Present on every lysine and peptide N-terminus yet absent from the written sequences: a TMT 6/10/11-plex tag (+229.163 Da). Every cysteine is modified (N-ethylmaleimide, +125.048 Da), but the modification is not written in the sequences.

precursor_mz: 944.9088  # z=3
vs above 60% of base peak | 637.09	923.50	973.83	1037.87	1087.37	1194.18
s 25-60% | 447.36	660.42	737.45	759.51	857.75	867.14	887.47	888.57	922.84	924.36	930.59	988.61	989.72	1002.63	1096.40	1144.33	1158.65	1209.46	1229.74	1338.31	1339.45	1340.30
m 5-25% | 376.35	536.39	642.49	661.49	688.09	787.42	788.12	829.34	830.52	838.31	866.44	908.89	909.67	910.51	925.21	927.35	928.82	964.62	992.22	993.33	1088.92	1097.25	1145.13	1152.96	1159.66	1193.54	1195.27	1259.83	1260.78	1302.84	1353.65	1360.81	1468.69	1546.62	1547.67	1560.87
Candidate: SVLIGTKDTVTTGLTGAVNVAK (99%)
Mods: only the fixed ones; Molecular formula: C117[13C]12H225N28[15N]3O38; Calculated mass: 2831.6940 Da; Matched intensity: 63%; Protein match: Perilipin-4 (Plin4, O88492); Organism: Mus musculus; Order taken from the database: S1-V2, G5-D8, T9-V10
Peak assignments:
y1 376.35
y2 447.36
y4 660.42
y5 759.51
y6 830.52
y7 887.47
y8 988.61
y10 1158.65
y11 1259.83
y12 1360.81
y14 1560.87
y18^2+ 1096.40
y19^2+ 1152.96
y20^2+ 1209.46
b4 642.49
b8^2+ 637.09
b10^2+ 737.45
b11^2+ 787.42
b13^2+ 866.44
b14^2+ 923.50
b15^2+ 973.83
b17^2+ 1037.87
b18^2+ 1087.37
b19^2+ 1144.33
b20^2+ 1194.18
b13-18^2+ 857.75
b15-18^2+ 964.62
b16-18^2+ 993.33
b12^2+ or y15^2+ 838.31
y4 13C 661.49
y7 13C 888.57
y8 13C 989.72
y10 13C 1159.66
y11 13C 1260.78

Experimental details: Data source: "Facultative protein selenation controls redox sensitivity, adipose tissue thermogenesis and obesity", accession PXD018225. Sample organism: Mus musculus. The protease here was trypsin. Instrument and fragmentation method: LTQ Orbitrap Velos, CID. Fragment tolerance: 0.5 m/z.